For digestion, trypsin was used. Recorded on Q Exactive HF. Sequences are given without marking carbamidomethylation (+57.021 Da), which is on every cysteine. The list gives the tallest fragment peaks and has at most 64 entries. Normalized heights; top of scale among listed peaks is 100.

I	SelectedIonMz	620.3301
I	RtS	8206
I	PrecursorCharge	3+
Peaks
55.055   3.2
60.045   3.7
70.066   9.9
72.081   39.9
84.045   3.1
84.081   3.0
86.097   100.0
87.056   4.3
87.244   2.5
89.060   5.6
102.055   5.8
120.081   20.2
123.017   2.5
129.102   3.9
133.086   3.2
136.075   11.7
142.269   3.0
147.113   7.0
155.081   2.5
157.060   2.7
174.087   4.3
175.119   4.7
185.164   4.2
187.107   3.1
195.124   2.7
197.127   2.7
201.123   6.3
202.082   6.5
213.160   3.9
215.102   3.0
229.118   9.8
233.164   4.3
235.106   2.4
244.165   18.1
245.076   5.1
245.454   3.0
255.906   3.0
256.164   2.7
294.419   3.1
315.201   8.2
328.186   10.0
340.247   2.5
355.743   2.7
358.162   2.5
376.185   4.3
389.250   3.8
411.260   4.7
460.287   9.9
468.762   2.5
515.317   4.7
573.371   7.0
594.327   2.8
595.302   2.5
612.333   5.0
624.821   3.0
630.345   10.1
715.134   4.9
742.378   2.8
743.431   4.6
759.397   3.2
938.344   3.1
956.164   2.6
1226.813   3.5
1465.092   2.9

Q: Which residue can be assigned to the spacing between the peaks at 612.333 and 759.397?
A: For a gap of 147.064, the match is phenylalanine (F), with residue mass 147.068.

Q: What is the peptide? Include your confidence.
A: NSPSIIFIDELDSIAPK - high

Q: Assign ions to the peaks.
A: 147.113 y1; 244.165 y2; 315.201 y3; 515.317 y5; 630.345 y6; 743.431 y7; 202.082 b2; 612.333 b6; 759.397 b7; 129.102 y1-H2O; 411.260 y4-NH3; 594.327 b6-H2O; 595.302 b6-NH3; 742.378 b7-NH3; 87.056 a1; 174.087 a2; 201.123 int SI; 229.118 int ID; 245.076 int DE; 358.162 int IDE; 376.185 int FID; 60.045 immonium S; 70.066 immonium P; 84.045 immonium E-H2O; 84.081 immonium K-NH3; 86.097 immonium L/I; 102.055 immonium E; 120.081 immonium F

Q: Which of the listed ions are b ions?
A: b2, b6 and b7.

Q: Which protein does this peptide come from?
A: Transitional endoplasmic reticulum ATPase (CNAG_04851, J9VXL1), residues 298 to 314.

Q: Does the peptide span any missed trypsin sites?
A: There are none.

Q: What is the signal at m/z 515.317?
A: That peak, m/z 515.317, is y5: the last 5 residues (SIAPK), charge 1+.